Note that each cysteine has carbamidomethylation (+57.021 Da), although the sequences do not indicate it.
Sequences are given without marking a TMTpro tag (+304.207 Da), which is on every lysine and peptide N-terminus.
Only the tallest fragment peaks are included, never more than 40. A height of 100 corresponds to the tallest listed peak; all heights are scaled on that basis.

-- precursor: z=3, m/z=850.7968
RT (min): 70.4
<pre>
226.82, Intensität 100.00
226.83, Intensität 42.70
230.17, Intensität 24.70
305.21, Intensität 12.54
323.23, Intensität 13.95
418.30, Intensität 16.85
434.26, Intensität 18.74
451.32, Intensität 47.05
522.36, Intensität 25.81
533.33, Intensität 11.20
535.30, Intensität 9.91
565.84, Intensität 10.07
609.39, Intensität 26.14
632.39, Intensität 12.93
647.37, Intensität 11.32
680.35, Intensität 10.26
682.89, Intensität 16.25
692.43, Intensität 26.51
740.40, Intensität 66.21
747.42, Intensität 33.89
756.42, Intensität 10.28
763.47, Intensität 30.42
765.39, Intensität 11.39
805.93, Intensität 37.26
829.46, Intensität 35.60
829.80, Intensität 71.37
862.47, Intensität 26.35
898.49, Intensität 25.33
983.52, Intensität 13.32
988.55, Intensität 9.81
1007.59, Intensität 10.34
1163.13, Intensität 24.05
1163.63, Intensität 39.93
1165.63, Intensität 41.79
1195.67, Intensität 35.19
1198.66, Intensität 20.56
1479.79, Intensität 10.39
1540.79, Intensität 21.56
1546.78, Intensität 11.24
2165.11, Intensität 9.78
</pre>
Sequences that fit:
- ETYKYADMLAM(+15.99)SAK: high
Modified residues: oxidation on M11 | Elemental formula: C95[13C]21H187N19[15N]6O33S2 | Monoisotopic mass: 2549.3691 Da | Intensity explained: 50% | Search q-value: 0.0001
Assigned peaks: 829.80 = prec-CH4SO+++ M+1, 740.40 = b7++, 451.32 = y1+, 805.93 = b8++, 829.46 = prec-CH4SO+++, 763.47 = y5-CH4SO+, 692.43 = y4-CH4SO+, 862.47 = b9++, 609.39 = y3+, 522.36 = y2+, 434.26 = b1+, 682.89 = b6++, 305.21 = tag ion, 647.37 = b5++, 1479.79 = b7+, 1007.59 = y7-CH4SO+, 756.42 = y4+, 680.35 = b3-H2O+, 565.84 = b4++, 535.30 = b2+

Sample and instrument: Enzyme used for proteolysis: trypsin. Data acquired on Orbitrap Fusion Lumos.